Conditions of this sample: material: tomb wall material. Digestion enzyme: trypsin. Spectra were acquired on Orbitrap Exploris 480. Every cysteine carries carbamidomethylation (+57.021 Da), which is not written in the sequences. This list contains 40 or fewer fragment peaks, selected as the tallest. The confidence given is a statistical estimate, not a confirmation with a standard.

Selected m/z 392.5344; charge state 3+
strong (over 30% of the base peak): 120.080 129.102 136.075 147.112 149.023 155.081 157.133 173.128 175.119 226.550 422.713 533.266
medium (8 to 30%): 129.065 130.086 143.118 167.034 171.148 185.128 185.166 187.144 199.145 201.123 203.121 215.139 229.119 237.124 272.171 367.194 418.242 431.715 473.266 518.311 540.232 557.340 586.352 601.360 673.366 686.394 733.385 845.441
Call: EALESLDKDR (99%)
Molecular formula: C48H82N14O20
Explained intensity: 19%
Backbone bonds with an ion: 5 of 9
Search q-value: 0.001
Precursor neutral mass: 1174.581 Da
Assigned peaks: 175.119 = y1 +R; 418.242 = y3 +KD; 533.266 = y4 +D; 733.385 = y6 +SL; 367.194 = y6^2; 431.715 = y7^2 +E; 422.713 = y7-H2O^2